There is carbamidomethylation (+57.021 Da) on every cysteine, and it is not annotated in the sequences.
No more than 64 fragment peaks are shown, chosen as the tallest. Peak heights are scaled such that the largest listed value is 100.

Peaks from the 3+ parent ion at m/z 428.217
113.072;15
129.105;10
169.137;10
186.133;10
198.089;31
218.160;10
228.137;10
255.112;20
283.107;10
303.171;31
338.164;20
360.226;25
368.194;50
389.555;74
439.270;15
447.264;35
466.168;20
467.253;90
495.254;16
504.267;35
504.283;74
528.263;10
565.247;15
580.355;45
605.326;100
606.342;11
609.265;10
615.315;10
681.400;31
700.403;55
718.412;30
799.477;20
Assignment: S[Phospho]AGGIVLTGSAAAK
Est. probability: 99%
Theoretical neutral mass: 1281.6330 Da
Share of listed intensity explained: 72%
Backbone bonds with an ion: 6 of 13
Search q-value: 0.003
Taxon: Klebsiella pneumoniae
Observed mass: 1281.629 Da
Stretches of unproven order: S1-I5, A11-K14
Ion assignments: 360.23 (y4) | 447.26 (y5) | 504.28 (y6) | 605.33 (y7) | 303.17 (y7++) | 718.41 (y8) | 466.17 (b5) | 565.25 (b6) | 700.40 (y8-H2O) | 799.48 (y9-H2O) | 198.09 (b3-H3PO4) | 255.11 (b4-H3PO4) | 368.19 (b5-H3PO4) | 467.25 (b6-H3PO4) | 580.36 (b7-H3PO4) | 681.40 (b8-H3PO4) | 228.14 (internal-GGI)

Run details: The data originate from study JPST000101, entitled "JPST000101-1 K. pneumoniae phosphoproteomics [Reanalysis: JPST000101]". The biological source of the sample is Klebsiella pneumoniae. Sample details: extract: phosphopeptide enrichment. Proteins were subjected to digestion with trypsin. Mass spectrometer used: TripleTOF 5600.